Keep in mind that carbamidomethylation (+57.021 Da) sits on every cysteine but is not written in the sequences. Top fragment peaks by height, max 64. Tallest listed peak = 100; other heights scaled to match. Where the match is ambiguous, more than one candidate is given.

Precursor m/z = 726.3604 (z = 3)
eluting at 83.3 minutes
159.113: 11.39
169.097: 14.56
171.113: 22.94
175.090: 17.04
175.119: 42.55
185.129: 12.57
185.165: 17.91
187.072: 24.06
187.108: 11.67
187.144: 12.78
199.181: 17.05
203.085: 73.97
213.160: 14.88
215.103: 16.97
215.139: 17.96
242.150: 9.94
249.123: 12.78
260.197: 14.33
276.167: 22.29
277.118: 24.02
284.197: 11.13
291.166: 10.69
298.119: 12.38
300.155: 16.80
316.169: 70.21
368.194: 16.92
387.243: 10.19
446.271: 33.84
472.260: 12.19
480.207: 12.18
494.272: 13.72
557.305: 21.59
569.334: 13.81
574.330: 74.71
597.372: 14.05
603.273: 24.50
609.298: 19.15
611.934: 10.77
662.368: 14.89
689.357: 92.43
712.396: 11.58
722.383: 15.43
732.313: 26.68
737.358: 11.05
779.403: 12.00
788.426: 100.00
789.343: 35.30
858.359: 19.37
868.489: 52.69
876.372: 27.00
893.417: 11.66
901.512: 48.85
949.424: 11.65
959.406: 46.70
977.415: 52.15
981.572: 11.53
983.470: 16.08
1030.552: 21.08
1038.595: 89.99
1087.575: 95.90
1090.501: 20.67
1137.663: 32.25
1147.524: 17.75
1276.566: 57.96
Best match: RESTEEGSTLGELVDQGITR
Confidence in the match: high, 99%
Mods: none
Monoisotopic mass: 2176.0608 Da
Precursor mass error: -0.6 ppm
Share of listed intensity explained: 60%
Source protein: Small ribosomal subunit protein mS29 (dap3, A0A8P4GBG2)
Taxon: Dicentrarchus labrax
Residues the ladder does not order: R1-E5, G17-I18
Interpreted peaks:
mz,ion
171.11,internal LG
175.12,y1
185.17,internal LV-CO
187.07,internal EG
187.11,internal VD-CO
187.14,internal TL-CO
213.16,internal LV
215.10,internal VD
215.14,internal TL
276.17,y2
300.16,internal LGE
446.27,y4
480.21,b9-H2O++
557.31,y5-NH3
574.33,y5
603.27,b5
689.36,y6
732.31,b6
788.43,y7
789.34,b7
858.36,b8-H2O
876.37,b8
901.51,y8
949.42,a9
959.41,b9-H2O
977.42,b9
1030.55,y9
1087.58,y10
1090.50,b10
1147.52,b11
1276.57,b12
Apparently also in the isolation window: MALVGLGVDHTVLK [z=2] - b2 203.09, y2 260.20, b3 316.17, b5 472.26, y5 597.37, y6 712.40, y8 868.49, y9 981.57, y10 1038.60, y11 1137.66

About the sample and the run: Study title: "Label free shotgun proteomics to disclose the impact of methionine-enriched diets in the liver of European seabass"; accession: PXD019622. The specimen is from Dicentrarchus labrax. Sample conditions: material: liver; time: 85 days of feeding. Digestion was done with trypsin. Measured on Q Exactive.